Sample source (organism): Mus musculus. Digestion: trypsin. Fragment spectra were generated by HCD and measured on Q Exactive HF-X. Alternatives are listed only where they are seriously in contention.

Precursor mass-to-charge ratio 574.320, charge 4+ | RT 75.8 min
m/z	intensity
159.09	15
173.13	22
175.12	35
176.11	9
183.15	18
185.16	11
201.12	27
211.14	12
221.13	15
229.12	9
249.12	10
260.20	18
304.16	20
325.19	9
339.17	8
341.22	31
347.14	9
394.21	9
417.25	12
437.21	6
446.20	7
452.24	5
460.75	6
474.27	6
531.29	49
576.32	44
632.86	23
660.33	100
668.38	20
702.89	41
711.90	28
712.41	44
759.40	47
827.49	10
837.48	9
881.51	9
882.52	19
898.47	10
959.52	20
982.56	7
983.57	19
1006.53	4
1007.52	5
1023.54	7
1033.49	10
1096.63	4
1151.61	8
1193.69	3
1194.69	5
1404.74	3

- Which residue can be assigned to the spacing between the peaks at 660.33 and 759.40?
  The residue mass of valine (V) is 99.07, which matches the gap of 99.07.

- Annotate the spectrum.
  {"175.12": "y1 +R", "304.16": "y2 +E", "417.25": "y3 +I", "531.29": "y4 +N", "660.33": "y5 +E", "759.40": "y6 +V", "959.52": "y8 +SL", "576.32": "b9++", "632.86": "b10++ +L", "668.38": "b11++ +A", "711.90": "b12++ +S", "702.89": "b12-H2O++", "173.13": "int(SL-CO)", "201.12": "int(SL)", "229.12": "int(VE)", "159.09": "imm W"}

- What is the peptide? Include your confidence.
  {"KENIRPVWQLASLVENIER": "99%"}